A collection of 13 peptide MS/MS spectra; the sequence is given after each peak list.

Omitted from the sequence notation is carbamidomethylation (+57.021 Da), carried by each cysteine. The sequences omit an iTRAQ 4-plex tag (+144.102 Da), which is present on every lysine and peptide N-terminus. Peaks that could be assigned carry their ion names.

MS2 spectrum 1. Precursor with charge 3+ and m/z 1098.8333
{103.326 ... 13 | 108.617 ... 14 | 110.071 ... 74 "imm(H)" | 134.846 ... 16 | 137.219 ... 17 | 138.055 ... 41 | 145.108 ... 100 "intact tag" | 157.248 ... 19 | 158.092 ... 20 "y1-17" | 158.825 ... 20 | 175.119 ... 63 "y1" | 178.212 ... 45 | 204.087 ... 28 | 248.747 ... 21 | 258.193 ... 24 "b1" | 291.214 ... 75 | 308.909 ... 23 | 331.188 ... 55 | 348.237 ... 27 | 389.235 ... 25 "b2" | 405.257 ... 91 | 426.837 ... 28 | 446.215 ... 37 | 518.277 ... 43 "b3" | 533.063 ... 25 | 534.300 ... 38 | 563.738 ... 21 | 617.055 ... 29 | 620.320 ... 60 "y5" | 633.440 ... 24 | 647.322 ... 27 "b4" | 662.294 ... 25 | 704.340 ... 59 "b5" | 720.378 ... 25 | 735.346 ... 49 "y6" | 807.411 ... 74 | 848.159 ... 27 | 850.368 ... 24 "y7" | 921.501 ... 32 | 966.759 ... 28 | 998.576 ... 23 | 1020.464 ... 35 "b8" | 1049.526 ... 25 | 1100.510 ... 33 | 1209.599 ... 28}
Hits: {"IMEEGMGQTISCPAHGCDILVDDNTVMR isolated at M+1": "probable, 90%"}
Modified residues: only the fixed ones
Calculated mass: 3292.4777 Da
Intensity explained: 37%
Species: Mus musculus

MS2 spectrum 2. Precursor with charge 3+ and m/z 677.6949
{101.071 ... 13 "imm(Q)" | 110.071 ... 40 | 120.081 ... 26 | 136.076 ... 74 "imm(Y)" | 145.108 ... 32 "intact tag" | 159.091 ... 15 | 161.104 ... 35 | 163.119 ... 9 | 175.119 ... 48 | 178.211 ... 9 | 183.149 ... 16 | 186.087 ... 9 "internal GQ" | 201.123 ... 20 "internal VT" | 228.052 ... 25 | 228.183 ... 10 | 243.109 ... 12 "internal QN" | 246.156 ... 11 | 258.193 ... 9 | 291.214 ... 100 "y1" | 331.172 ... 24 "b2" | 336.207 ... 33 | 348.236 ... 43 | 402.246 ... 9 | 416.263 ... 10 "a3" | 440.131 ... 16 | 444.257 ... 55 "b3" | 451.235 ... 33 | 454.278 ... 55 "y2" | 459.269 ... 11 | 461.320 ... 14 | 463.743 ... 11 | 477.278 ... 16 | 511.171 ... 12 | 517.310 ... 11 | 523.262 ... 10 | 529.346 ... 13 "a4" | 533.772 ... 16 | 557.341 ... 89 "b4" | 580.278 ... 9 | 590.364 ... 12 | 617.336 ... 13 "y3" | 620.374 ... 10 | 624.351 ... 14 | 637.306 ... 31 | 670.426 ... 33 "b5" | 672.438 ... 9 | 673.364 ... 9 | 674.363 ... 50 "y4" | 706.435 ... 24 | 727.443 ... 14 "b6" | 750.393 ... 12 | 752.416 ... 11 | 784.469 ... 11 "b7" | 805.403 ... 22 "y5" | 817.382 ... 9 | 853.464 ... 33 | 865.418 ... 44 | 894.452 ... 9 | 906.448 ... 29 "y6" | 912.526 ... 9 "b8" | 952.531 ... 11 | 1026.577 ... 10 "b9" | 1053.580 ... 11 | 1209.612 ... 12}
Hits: {"GEILIGGQNVTMGYYK": "confident, 99%"}
Modified residues: only the fixed ones
Calculated mass: 2030.0750 Da
Precursor error: -6.0 ppm
Intensity explained: 48%
Species: Mus musculus

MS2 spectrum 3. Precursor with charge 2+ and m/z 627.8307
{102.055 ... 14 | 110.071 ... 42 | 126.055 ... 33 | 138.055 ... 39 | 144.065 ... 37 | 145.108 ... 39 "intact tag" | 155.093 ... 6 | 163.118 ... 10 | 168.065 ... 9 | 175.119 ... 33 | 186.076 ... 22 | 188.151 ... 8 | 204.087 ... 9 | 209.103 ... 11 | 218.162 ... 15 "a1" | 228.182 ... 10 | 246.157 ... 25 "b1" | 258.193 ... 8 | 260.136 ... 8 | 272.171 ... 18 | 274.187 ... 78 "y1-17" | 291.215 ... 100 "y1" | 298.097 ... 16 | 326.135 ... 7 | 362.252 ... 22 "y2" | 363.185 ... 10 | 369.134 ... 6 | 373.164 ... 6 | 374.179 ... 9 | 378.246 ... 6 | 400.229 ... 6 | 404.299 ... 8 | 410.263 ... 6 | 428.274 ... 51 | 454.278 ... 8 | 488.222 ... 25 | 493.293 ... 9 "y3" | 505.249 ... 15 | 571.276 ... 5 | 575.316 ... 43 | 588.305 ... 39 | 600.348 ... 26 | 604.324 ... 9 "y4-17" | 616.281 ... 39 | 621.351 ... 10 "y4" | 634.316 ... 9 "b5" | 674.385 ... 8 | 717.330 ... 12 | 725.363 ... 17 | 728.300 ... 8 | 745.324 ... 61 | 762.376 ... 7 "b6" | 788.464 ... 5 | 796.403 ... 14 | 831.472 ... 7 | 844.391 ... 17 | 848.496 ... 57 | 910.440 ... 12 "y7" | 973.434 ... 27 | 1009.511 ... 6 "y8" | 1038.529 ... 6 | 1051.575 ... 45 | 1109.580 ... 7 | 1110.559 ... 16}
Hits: {"TVSSDQMAK": "confident, 99%"}
Modified residues: only the fixed ones
Calculated mass: 1253.6529 Da
Precursor error: -4.8 ppm
Intensity explained: 26%
Species: Mus musculus

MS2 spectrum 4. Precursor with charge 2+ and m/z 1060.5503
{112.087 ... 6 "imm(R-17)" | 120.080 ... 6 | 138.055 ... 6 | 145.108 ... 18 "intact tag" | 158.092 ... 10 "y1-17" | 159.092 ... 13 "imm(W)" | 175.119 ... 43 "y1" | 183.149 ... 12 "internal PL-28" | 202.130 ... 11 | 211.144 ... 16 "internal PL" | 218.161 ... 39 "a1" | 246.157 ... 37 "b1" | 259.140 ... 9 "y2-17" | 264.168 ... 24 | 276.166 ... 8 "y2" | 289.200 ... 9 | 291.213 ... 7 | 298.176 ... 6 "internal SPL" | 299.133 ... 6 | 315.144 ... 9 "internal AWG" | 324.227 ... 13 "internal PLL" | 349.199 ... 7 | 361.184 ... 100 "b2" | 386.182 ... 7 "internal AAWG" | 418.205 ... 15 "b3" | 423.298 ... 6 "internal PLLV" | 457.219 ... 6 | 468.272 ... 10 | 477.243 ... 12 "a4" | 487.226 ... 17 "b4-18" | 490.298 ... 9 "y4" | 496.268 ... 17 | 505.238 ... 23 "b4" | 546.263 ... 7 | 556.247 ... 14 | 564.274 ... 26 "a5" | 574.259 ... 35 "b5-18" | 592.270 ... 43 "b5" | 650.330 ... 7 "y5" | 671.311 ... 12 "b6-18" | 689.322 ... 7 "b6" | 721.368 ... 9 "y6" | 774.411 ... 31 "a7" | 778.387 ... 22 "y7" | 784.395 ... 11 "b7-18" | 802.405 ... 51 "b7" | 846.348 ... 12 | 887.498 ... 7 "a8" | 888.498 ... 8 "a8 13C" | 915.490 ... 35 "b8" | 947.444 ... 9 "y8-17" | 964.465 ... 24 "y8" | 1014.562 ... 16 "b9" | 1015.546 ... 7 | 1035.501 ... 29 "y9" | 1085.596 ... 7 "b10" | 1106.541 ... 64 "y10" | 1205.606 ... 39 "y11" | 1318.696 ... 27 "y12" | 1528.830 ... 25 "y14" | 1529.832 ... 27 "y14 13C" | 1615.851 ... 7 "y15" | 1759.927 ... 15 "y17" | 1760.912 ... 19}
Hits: {"TN(+0.98)GSSPLLVAAWGACTLTR": "confident, 99%"}
Modified residues: deamidation on N2
Calculated mass: 2119.0854 Da
Precursor error: +0.3 ppm
Intensity explained: 86%
Species: Mus musculus

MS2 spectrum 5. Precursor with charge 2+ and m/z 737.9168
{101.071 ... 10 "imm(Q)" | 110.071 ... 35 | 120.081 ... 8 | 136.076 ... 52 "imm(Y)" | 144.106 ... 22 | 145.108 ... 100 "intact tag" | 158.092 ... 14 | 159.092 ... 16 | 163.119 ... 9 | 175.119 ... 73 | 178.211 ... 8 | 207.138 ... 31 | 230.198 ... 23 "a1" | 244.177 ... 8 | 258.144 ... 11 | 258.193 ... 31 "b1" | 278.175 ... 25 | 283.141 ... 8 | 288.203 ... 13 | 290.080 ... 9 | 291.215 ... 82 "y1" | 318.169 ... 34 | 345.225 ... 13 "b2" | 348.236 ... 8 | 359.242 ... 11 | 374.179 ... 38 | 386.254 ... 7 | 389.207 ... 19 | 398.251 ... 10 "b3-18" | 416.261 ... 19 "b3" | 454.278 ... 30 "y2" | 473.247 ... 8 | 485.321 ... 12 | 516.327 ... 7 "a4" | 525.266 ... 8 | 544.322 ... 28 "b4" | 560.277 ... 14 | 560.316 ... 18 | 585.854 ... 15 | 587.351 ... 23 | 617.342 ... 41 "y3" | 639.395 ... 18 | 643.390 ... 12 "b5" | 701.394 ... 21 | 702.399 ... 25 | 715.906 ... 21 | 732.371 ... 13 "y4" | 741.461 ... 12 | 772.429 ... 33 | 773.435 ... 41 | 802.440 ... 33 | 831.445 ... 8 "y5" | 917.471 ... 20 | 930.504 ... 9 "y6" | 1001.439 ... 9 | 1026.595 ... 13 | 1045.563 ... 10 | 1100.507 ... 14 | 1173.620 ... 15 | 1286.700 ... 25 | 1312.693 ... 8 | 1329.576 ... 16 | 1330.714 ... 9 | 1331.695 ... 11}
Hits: {"ISAQVVDYYK isolated at M+1": "confident, 99%"}
Modified residues: only the fixed ones
Calculated mass: 1472.8119 Da
Intensity explained: 36%
Species: Mus musculus

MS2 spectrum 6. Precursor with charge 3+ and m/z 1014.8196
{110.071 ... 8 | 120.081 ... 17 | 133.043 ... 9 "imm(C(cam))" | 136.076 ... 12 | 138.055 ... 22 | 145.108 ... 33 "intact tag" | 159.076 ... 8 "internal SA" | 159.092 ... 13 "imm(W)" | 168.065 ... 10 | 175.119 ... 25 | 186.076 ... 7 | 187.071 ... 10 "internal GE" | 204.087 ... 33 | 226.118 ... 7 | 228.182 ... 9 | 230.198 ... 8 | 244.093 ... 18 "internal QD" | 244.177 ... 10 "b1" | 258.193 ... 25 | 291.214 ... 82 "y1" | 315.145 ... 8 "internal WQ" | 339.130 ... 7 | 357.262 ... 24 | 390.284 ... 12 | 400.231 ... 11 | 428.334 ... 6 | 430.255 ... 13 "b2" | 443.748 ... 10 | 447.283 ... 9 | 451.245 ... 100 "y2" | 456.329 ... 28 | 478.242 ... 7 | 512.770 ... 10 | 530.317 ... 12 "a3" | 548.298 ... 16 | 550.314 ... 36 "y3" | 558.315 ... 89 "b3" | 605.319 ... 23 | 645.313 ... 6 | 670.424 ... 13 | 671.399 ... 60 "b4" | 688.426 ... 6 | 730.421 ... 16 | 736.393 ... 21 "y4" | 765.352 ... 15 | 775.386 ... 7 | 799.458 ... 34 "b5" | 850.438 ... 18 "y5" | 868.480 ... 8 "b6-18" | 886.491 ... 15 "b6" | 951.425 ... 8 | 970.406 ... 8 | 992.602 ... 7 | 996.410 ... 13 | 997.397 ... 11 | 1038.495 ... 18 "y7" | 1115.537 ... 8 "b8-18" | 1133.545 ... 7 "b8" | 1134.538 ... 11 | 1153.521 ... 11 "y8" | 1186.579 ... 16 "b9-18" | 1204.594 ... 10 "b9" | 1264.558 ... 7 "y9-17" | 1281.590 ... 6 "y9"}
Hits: {"VWQIQSCSALTGEGVQDGMNWVCK isolated at M+1": "confident, 98%"}
Modified residues: only the fixed ones
Calculated mass: 3040.4449 Da
Intensity explained: 59%
Species: Mus musculus

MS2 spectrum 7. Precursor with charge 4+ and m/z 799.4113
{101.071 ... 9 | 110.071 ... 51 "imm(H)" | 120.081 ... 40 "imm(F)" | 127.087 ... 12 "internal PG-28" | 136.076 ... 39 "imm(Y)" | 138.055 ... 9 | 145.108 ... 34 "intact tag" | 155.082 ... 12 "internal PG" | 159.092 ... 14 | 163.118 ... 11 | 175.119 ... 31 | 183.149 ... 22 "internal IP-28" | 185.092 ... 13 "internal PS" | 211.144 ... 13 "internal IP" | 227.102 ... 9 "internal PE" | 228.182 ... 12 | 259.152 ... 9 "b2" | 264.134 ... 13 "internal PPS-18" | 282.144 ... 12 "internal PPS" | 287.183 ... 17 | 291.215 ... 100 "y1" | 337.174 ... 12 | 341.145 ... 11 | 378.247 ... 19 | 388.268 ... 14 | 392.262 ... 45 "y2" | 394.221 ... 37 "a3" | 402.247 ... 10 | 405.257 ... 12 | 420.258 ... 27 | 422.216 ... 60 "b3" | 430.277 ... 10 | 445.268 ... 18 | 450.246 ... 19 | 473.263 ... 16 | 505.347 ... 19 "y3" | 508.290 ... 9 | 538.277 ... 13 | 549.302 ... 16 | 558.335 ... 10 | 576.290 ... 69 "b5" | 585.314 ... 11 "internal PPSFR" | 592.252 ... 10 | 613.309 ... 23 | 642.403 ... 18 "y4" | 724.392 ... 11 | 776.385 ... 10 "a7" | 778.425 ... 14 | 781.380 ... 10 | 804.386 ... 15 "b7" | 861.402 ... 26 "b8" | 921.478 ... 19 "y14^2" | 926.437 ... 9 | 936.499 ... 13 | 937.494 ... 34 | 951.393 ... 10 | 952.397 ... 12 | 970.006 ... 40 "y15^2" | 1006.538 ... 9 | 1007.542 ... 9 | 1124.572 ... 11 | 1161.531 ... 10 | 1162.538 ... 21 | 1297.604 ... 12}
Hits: {"GGYPGPMGPPSIPPSFRPEDELEHLTK isolated at M+1": "probable, 90%"}
Modified residues: only the fixed ones
Calculated mass: 3192.6158 Da
Intensity explained: 58%
Species: Mus musculus

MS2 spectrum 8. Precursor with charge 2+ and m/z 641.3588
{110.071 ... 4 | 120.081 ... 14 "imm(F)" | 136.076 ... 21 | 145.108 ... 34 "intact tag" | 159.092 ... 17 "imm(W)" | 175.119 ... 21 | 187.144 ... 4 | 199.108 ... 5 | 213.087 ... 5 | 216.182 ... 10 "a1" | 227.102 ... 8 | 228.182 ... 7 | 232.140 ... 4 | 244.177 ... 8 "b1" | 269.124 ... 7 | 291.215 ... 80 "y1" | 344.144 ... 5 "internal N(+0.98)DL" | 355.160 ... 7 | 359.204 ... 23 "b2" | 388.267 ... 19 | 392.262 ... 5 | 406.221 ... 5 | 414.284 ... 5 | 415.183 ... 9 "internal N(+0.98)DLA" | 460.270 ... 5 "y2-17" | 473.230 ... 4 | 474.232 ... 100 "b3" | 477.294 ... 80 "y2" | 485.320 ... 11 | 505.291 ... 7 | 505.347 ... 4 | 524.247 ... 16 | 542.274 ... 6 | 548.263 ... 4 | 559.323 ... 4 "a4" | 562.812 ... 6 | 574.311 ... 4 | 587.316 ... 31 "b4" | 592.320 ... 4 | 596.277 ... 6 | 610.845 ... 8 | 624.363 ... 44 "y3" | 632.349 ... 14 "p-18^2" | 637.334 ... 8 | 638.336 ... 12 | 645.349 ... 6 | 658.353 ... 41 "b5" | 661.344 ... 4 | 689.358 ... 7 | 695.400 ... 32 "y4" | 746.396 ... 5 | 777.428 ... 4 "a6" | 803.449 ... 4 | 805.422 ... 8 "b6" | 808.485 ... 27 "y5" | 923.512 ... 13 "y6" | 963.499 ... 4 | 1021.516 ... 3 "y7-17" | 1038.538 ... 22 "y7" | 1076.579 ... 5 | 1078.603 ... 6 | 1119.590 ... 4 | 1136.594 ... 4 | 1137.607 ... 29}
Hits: {"VN(+0.98)DLAFWK": "confident, 99%"}
Modified residues: deamidation on N2
Calculated mass: 1280.7009 Da
Precursor error: +1.7 ppm
Intensity explained: 67%
Species: Mus musculus

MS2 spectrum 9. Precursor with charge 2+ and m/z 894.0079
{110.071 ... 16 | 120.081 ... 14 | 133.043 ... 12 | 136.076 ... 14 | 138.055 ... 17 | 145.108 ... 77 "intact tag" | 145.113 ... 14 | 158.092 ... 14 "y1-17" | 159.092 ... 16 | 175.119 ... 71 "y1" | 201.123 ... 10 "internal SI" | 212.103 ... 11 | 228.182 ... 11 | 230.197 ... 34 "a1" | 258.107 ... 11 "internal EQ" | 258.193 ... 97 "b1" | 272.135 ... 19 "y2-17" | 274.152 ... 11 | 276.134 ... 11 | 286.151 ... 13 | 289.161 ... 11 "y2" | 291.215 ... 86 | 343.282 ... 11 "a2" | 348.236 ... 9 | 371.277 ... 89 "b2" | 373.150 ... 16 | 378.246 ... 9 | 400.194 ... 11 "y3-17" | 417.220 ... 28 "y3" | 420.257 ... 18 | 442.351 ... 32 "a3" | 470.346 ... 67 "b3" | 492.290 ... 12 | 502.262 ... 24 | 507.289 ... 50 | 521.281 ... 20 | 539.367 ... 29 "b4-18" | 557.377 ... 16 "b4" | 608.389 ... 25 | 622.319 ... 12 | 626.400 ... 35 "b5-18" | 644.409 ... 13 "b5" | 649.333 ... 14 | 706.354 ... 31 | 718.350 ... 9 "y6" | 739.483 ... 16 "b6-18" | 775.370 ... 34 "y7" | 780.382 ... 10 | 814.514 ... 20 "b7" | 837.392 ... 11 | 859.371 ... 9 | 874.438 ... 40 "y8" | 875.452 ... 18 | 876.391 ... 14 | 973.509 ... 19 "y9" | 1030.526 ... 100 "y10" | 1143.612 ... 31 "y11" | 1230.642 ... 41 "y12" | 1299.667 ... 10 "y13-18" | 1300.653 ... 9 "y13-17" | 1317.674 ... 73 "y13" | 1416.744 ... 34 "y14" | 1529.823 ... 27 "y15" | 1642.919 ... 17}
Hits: {"LLVSSIGVVGTAEQNR": "confident, 99%"}
Modified residues: only the fixed ones
Calculated mass: 1786.0070 Da
Precursor error: -3.2 ppm
Intensity explained: 67%

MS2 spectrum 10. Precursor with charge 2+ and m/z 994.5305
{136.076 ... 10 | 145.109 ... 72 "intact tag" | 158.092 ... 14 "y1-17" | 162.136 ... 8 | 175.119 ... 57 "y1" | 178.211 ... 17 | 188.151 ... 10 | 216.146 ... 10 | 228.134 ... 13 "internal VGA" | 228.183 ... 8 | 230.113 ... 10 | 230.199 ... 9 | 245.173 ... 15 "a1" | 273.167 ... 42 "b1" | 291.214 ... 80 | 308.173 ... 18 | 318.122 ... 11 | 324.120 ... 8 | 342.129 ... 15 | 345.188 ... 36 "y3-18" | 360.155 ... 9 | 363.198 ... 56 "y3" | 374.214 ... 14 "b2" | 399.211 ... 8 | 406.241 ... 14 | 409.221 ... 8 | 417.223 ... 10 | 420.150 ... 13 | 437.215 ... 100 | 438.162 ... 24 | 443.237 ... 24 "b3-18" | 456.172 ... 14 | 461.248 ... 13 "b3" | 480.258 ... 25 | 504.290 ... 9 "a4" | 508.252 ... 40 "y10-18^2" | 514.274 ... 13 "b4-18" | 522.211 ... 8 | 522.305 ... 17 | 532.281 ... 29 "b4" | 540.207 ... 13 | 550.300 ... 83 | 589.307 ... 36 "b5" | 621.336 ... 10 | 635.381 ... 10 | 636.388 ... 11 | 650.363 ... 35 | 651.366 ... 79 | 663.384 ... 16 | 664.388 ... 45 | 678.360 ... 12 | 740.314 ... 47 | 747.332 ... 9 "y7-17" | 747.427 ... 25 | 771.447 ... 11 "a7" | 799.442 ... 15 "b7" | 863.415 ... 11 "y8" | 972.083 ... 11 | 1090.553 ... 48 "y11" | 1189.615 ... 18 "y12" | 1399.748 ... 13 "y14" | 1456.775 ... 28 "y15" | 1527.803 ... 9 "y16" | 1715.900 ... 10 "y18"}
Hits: {"QTSAGPLVGAVVQGTN(+0.98)STR": "confident, 99%"}
Modified residues: deamidation on N16
Calculated mass: 1987.0456 Da
Precursor error: +0.4 ppm
Intensity explained: 43%
Species: Mus musculus

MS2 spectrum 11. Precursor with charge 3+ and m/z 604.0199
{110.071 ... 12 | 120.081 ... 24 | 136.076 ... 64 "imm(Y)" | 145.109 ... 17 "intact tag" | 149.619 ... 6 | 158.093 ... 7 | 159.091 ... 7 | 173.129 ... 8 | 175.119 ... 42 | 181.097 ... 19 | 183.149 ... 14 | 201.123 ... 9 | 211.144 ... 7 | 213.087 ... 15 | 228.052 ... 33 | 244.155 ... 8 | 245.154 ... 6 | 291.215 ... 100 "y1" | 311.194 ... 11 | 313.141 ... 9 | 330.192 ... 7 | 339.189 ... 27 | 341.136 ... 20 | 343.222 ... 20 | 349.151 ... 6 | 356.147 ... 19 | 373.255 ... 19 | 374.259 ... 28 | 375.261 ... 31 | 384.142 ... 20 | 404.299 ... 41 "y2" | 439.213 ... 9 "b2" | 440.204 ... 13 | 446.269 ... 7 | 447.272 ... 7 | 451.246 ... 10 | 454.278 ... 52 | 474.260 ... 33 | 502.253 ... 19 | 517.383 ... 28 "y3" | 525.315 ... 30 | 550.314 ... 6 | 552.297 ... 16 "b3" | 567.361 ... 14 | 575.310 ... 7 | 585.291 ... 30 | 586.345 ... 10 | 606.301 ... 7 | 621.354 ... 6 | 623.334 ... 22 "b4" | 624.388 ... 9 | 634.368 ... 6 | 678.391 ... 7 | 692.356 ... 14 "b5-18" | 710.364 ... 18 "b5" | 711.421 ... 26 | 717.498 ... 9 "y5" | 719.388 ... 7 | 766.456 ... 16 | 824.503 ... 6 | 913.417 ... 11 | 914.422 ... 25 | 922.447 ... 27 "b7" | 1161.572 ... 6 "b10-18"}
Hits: {"YMLASPDVASILLK isolated at M+1": "confident, 99%"}
Modified residues: only the fixed ones
Calculated mass: 1808.0361 Da
Intensity explained: 32%
Species: Mus musculus

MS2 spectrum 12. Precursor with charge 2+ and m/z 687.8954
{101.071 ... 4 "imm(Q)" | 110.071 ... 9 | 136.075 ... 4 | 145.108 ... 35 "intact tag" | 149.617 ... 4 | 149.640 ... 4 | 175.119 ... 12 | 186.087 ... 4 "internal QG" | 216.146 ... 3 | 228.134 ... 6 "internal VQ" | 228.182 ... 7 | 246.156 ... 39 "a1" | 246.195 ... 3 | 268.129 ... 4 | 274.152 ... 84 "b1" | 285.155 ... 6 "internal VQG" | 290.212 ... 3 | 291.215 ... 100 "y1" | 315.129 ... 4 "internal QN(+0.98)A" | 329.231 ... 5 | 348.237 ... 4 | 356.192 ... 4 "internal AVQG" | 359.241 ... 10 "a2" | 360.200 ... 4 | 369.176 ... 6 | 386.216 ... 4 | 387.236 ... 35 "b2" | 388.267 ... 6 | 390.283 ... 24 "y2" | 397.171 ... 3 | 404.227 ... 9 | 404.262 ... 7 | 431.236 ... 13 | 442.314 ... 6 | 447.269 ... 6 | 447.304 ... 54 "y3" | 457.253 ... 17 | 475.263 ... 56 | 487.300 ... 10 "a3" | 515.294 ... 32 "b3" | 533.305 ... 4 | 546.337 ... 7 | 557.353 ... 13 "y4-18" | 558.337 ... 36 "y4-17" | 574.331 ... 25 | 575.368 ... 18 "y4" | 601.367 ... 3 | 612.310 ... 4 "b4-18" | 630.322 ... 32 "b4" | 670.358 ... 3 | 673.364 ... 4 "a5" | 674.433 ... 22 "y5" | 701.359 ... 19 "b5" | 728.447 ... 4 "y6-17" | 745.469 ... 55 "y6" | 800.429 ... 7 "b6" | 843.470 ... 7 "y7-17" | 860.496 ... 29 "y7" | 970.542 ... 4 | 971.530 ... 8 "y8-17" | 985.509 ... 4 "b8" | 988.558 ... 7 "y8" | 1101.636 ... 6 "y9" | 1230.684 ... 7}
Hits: {"EIQN(+0.98)AVQGVK": "confident, 99%"}
Modified residues: deamidation on N4
Calculated mass: 1373.7758 Da
Precursor error: +0.3 ppm
Intensity explained: 74%
Species: Mus musculus

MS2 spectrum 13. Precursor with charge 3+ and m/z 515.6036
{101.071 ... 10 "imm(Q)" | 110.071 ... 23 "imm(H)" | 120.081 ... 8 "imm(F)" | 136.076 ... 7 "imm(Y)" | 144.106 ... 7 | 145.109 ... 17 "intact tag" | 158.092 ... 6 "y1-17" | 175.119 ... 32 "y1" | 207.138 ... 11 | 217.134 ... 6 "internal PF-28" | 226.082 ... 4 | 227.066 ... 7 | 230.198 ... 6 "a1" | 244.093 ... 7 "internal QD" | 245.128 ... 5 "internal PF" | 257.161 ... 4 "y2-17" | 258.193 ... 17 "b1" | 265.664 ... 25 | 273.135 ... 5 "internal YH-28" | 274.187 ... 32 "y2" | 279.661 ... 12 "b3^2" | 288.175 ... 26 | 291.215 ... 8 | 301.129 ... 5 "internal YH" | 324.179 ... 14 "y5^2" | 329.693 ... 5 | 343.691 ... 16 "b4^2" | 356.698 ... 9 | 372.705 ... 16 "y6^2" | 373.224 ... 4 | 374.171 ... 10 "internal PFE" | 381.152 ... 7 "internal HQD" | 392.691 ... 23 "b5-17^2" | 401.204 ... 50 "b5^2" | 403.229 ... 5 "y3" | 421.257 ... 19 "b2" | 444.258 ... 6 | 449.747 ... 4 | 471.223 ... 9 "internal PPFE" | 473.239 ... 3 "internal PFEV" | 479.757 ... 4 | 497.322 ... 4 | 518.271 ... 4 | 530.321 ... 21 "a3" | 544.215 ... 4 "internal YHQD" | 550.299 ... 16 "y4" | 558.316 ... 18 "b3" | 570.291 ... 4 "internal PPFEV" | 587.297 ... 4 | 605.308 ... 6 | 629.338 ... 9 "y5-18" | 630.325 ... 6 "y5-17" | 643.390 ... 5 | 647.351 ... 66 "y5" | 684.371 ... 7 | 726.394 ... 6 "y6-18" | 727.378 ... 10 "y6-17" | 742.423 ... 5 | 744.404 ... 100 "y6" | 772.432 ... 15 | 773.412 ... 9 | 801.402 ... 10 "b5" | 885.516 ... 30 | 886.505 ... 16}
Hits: {"LYHQDPPFEVR": "confident, 99%"}
Modified residues: only the fixed ones
Calculated mass: 1543.7905 Da
Precursor error: -1.0 ppm
Intensity explained: 74%
Species: Mus musculus

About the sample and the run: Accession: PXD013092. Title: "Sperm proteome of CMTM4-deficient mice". This sample is of Mus musculus origin. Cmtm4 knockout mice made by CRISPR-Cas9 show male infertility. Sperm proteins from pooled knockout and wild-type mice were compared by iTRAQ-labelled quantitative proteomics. Sample conditions: material: sperm; itraq mix: Cmtm4 knockout and wild type. Protease: trypsin. Spectrometer: Q Exactive.